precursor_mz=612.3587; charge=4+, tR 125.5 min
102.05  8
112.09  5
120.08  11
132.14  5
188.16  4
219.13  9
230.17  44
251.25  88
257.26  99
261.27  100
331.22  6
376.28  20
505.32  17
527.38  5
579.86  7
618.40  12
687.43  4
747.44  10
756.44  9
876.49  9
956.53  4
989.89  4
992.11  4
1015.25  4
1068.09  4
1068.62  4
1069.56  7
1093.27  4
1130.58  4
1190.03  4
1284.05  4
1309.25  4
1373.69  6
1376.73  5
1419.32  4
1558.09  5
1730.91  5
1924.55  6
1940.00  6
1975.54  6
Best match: [+229.1629]-TK[+229.1629]LDELANAREELEK[+229.1629]
Assignment confidence: 90%
Calculated mass: 2445.4047 Da
Bonds covered: 7 of 14
From protein: Spectrin alpha (MGAL_10B045158, A0A8B6D810)
Position in protein: 1377-1391
Protein's organism: Mytilus galloprovincialis
Observed mass: 2445.406 Da
What each peak is: tag ion (230.17), y1 (376.28), y2 (505.32), y3 (618.40), y4 (747.44), y5 (876.49), imm. E (102.05), b6++ (579.86), b1 (331.22), imm. R-NH3 (112.09)

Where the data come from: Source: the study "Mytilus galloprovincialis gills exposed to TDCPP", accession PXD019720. Derived from Mytilus galloprovincialis. Sample conditions: run type: fraction series; material: gills; mixed conditions: control, solvent control (acetone) and TDCPP 10 µg/L at 7 and 28 days; extract: high pH reversed-phase peptide fraction; fraction: fraction 4. Proteins were cut into peptides with trypsin. Instrument for these spectra: LTQ Orbitrap Elite.